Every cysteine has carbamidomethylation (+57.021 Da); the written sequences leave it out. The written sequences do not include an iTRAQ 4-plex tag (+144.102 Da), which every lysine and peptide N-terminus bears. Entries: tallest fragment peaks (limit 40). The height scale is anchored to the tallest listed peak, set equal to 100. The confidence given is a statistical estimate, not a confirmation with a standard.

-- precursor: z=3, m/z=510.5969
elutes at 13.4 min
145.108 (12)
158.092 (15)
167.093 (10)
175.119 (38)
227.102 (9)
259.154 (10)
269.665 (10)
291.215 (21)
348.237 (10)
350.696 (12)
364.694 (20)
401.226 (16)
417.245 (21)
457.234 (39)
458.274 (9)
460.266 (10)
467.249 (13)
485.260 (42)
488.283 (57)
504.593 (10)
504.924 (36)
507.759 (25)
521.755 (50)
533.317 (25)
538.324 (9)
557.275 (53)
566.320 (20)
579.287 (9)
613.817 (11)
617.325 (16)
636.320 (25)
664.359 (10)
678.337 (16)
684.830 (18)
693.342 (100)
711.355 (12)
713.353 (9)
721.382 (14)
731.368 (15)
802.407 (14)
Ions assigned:
y(4) 488.283
b(9)^2+ 557.275
b(8)^2+ 521.755
b(3)-17 485.260
b(7)^2+ 457.234
y(1) 175.119
precursor-17^3+ 504.924
y(11)^2+ 636.320
y(3) 417.245
b(5)^2+ 364.694
b(11)^2+ 678.337
y(5) 617.325
y(6) 731.368
y(1)-17 158.092
y(7) 802.407
b(5)-17 711.355
cleaved tag 145.108
b(10)^2+ 613.817
precursor-18^3+ 504.593
b(1) 259.154
y(6)-18 713.353
internal PE 227.102
What it could be:
- NSRPEANEALER (prob. 99%)
Mods: only the fixed ones | Calculated monoisotopic mass: 1528.7716 Da | Error: -1.8 ppm | Intensity explained: 61% | Bond coverage: 8 of 11 | Taxon: Homo sapiens | Neutral mass: 1528.769 Da | Order taken from the database: S2-E5

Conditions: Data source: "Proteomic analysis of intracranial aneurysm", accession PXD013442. The material is from Homo sapiens. The enzyme used for digestion was trypsin. Spectra were recorded on LTQ Orbitrap using HCD fragmentation.